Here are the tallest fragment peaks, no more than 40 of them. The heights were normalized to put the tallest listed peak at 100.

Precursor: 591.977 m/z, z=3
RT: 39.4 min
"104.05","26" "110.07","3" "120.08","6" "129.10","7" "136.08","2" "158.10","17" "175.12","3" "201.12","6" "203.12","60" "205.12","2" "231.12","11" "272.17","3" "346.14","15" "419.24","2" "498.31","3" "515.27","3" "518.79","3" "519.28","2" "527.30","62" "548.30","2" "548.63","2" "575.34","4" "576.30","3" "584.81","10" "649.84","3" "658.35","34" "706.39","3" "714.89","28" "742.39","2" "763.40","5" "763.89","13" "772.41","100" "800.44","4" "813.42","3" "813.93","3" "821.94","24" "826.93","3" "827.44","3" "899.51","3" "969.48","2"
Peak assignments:
ion	m/z
y12²⁺	772.41
y8²⁺	527.30
a2	203.12
y10²⁺	658.35
y11²⁺	714.89
Imm-M	104.05
y13²⁺	821.94
b3	346.14
y12-NH3²⁺	763.89
b2	231.12
y9²⁺	584.81
Imm-F	120.08
y12-H2O²⁺	763.40
y4	575.34
y6-NH3	800.44
y13-NH3²⁺ 13C	813.93
y8-NH3²⁺	518.79
y10-NH3²⁺	649.84
y9-NH3²⁺	576.30
Imm-H	110.07
int. VLER	498.31
y13-NH3²⁺	813.42
y1	175.12
y7-NH3	899.51
y12³⁺	515.27
y2	272.17
y3	419.24
Rank 1: MVDIFDHVLERFPR, 0.99
Modified residues: none
Molecular formula: C81H124N22O21S
Calculated monoisotopic mass: 1772.9032 Da
Explained intensity: 89%
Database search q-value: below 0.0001
From protein: Redoxin domain protein (Amuc_0260, B2UMF4)
Protein positions: 623-636
Organism: Akkermansia muciniphila
Measured neutral mass: 1772.909 Da

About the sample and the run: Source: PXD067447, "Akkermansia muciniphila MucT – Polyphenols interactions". Organism: Akkermansia muciniphila ATCC BAA-835. Digestion of the proteins employed trypsin. Tandem mass spectra were obtained on Orbitrap Exploris 480 by means of HCD fragmentation.